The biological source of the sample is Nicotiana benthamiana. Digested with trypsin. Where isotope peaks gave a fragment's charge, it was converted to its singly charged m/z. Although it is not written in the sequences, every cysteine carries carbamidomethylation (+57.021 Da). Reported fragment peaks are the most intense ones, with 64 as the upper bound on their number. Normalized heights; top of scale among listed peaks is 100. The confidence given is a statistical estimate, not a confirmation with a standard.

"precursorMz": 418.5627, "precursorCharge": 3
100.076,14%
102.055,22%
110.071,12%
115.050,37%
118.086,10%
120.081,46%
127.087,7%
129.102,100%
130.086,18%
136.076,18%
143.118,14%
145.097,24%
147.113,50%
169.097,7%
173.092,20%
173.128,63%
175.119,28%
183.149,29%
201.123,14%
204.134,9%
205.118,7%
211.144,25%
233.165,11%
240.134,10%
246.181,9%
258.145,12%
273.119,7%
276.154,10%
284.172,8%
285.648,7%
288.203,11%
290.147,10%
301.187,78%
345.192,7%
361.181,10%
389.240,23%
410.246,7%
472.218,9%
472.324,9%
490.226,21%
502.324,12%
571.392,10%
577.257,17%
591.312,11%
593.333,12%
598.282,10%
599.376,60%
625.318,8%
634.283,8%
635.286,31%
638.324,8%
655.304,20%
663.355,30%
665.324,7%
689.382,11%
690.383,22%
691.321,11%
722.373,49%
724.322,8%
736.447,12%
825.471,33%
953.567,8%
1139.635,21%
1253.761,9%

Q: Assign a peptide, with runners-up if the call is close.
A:
1) GGGEKPEPLLEK, near certain

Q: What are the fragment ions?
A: y1+ = 147.113; y2+ = 276.154; y3+ = 389.240; y4+ = 502.324; y5+ = 599.376; y7+ = 825.471; y8+ = 953.567; y10+ = 1139.635; b2+ = 115.050; b7+ = 655.304; y1-H2O+ = 129.102; y1-NH3+ = 130.086; y2-H2O+ = 258.145; imm. E = 102.055